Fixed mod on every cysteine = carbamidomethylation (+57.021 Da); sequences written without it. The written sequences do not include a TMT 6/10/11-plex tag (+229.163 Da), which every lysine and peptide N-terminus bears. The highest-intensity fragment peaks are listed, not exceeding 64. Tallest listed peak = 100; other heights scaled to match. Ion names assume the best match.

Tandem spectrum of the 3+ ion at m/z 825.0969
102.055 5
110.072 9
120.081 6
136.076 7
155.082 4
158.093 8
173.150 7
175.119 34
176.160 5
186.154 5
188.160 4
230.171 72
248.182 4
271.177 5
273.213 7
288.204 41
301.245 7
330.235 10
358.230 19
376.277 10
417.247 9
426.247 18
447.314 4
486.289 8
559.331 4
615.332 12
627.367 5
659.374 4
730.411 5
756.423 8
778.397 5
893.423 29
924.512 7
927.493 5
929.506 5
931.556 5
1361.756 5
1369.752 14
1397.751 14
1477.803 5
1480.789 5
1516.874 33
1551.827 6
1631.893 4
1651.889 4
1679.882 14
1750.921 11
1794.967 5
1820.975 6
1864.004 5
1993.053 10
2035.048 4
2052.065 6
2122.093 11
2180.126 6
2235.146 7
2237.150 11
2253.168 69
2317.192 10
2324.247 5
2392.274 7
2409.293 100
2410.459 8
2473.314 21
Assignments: y1 +R (175.119), y2 +L (288.204), y3 +E (417.247), y5 +LE (659.374), y6 +A (730.411), y8 +AQ (929.506), b1 +Q (358.230), b2 +Q (486.289), b3 +E (615.332), b4 +Y (778.397), b5 +D (893.423), b7 +FK (1397.751), y1-NH3 (158.093), y2-NH3 (271.177), y11-CH4SO (1516.874), y12-CH4SO (1631.893), y13-CH4SO (1794.967), y15-CH4SO (2052.065), b8-CH4SO (1480.789), b9-CH4SO (1551.827), b10-CH4SO (1679.882), b11-CH4SO (1750.921), b12-CH4SO (1864.004), b13-CH4SO (1993.053), b14-CH4SO (2122.093), a1 (330.235), a7 (1369.752), immonium E (102.055), immonium F (120.081), immonium Y (136.076), tag ion (230.171)
First choice: QQEYDFKM(+15.99)AQALEELR
Match confidence: near certain
Could also be: none
Formula: C103[13C]8H175N25[15N]2O34S | Monoisotopic mass: 2472.2725 Da | Share of listed intensity explained: 52% | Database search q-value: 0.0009 | Species: Homo sapiens | Order not shown by the fragments: F6-K7, A9-Q10, L12-E13

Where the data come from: In terms of species, the sample is from Homo sapiens. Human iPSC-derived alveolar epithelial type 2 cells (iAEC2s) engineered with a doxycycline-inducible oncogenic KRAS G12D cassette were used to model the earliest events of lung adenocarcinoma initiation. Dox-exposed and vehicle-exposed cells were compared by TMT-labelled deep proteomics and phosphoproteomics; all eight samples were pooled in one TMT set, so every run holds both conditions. Recorded for this sample: strain: iPSC line with NKX2-1 GFP and SFTPC tdTomato reporters; material: iPSC-derived alveolar epithelial type 2 cells; genotype: doxycycline-inducible KRAS G12D in AAVS1; extract: whole proteome; tmt mix: doxycycline vs vehicle. Proteolytic enzyme: trypsin. The mass spectrometer was Q Exactive HF-X. Multiply charged fragments may be listed at their singly charged m/z, since the data were charge-deconvoluted.